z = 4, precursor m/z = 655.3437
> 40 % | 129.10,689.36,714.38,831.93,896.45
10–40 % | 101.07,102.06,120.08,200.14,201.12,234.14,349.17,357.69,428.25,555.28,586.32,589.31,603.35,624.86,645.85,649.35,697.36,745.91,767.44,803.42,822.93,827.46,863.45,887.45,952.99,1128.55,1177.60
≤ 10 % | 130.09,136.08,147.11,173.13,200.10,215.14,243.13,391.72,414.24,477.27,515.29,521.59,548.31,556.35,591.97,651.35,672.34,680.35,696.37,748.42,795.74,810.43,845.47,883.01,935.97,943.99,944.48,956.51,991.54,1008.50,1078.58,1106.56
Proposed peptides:
- AKLDSAQLEGDLSLADKDVTAKDSK 99%
Calculated mass: 2617.3447 Da
Intensity explained: 86%
Bonds covered: 21 of 24
Protein: Protein AHNAK2 (AHNAK2, Q8IVF2)
Organism: Homo sapiens
Observed mass: 2617.346 Da
Fragment annotation:
- 101.07: imm Q
- 102.06: imm E
- 129.10: y1-H2O
- 130.09: y1-NH3
- 147.11: y1
- 173.13: internal LS-CO
- 200.10: internal AQ
- 200.14: b2
- 201.12: internal LS
- 215.14: internal LE-CO
- 234.14: y2
- 243.13: internal LE
- 349.17: y3
- 357.69: b7(2+)
- 414.24: b8(2+)
- 428.25: b4
- 477.27: y4
- 548.31: y5
- 586.32: b6
- 589.31: y11(2+)
- 645.85: y12(2+)
- 649.35: y6
- 680.35: y13-H2O(2+)
- 689.36: y13(2+)
- 696.37: b7-H2O
- 697.36: b7-NH3
- 714.38: b7
- 745.91: y14(2+)
- 748.42: y7
- 795.74: b23(3+)
- 803.42: y15(2+)
- 810.43: b8-NH3
- 822.93: y16-H2O(2+)
- 827.46: b8
- 831.93: y16(2+)
- 863.45: y8
- 887.45: y17-H2O(2+)
- 896.45: y17(2+)
- 935.97: b18(2+)
- 943.99: y18-H2O(2+)
- 944.48: y18-NH3(2+)
- 952.99: y18(2+)
- 956.51: b9
- 991.54: y9
- 1008.50: y19-NH3(2+)
- 1106.56: y10
- 1128.55: b11
- 1177.60: y11

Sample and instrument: Sampled organism(s): Homo sapiens. Sample conditions: strain: HCC1143; material: cells; extract: HLA class I bound peptides (immunoprecipitation); method: Q Exactive. The peptide ions were fragmented by HCD.